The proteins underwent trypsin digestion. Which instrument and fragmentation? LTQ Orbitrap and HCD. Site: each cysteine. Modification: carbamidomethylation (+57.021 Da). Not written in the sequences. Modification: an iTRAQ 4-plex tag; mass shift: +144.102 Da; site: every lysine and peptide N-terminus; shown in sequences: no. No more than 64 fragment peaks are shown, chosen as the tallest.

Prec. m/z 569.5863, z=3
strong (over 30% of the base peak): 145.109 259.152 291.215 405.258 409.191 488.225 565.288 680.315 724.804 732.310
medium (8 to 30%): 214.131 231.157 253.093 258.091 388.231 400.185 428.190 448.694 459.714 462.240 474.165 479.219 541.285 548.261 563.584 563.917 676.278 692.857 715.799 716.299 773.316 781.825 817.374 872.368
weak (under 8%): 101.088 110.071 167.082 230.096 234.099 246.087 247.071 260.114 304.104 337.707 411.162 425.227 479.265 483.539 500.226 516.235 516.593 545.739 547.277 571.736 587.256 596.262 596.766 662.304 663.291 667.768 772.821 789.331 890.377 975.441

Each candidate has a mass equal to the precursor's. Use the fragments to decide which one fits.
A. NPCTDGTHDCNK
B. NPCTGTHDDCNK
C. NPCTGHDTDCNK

A, which is NPCTDGTHDCNK. Ion matches (b and y): 19 for A, 11 for B and 12 for C.

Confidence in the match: almost certain, 99%
Peak identities: 680.315 (y4); 565.288 (y3); 724.804 (y11(2+)); 409.191 (y5(2+)); 145.109 (intact tag); 488.225 (y7(2+)); 259.152 (b1); 405.258 (y2); 291.215 (y1); 732.310 (b5); 474.165 (int PCTD); 716.299 (y11-H2O(2+) iso1); 676.278 (y10(2+)); 715.799 (y11-H2O(2+)); 253.093 (int HD); 548.261 (y3-NH3); 388.231 (y2-NH3); 817.374 (y5); 563.917 (prec-NH3(3+)); 231.157 (a1); 563.584 (prec-H2O(3+)); 258.091 (int PC); 872.368 (b7-H2O); 459.714 (y6(2+)); 479.219 (y7-H2O(2+)); 400.185 (y5-H2O(2+)); 571.736 (b9(2+)); 667.768 (y10-NH3(2+)); 110.071 (immonium H); 663.291 (y4-NH3); 975.441 (y7); 789.331 (b6); 411.162 (int DGTH); 230.096 (int PC-CO); 596.766 (y9(2+) iso1); 662.304 (y4-H2O); 545.739 (y8(2+)); 596.262 (y9(2+)); 587.256 (y9-H2O(2+)); 516.235 (b3); 547.277 (y3-H2O); 483.539 (y11(3+)); 890.377 (b7)